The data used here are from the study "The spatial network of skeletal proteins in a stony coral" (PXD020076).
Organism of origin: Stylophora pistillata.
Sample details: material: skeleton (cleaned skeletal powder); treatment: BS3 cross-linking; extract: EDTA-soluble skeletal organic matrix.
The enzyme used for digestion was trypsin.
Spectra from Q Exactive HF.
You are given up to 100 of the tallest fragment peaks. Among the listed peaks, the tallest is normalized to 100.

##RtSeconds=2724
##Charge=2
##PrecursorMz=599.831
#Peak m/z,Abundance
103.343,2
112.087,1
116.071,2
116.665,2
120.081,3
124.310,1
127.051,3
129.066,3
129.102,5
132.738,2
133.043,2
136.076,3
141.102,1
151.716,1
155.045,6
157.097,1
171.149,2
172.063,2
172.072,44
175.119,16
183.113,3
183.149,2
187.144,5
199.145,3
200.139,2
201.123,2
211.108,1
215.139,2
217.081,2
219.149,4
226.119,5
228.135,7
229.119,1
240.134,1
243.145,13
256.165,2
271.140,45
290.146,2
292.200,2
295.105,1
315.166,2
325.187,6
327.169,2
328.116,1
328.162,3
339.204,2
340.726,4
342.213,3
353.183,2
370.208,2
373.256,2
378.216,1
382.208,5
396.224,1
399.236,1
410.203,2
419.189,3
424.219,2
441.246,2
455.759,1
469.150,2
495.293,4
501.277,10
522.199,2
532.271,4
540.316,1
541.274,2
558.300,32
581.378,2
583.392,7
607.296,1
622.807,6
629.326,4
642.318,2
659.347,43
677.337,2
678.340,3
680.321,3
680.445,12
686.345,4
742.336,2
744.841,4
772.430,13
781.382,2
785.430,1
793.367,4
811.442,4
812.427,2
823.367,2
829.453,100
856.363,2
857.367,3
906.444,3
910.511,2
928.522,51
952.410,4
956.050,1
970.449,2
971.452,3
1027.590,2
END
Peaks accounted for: 175.119 (y1), 501.277 (y4), 558.300 (y5), 659.347 (y6), 772.430 (y7), 829.453 (y8), 928.522 (y9), 1027.590 (y10), 172.072 (b2), 271.140 (b3), 370.208 (b4), 540.316 (b6), 541.274 (y5-NH3), 642.318 (y6-NH3), 811.442 (y8-H2O), 812.427 (y8-NH3), 910.511 (y9-H2O), 455.759 (y9-H2O++), 155.045 (b2-NH3), 353.183 (b4-NH3), 410.203 (b5-NH3), 243.145 (a3), 342.213 (a4), 129.102 (VG-CO internal), 157.097 (VG internal), 171.149 (VV-CO internal), 187.144 (LT-CO internal), 199.145 (VV internal), 215.139 (LT internal), 256.165 (VVG internal), 327.169 (PTQ internal), 112.087 (Imm-R-NH3)
Ranked matches:
- GNVVGLTGPTQR, confident, 99%
Modified residues: none
Molecular formula: C50H87N17O17
Calculated monoisotopic mass: 1197.6466 Da
Cleavages seen: 8 of 11
Species: Stylophora pistillata
Neutral mass: 1197.647 Da
Order not shown by the fragments: G1-N2, P9-Q11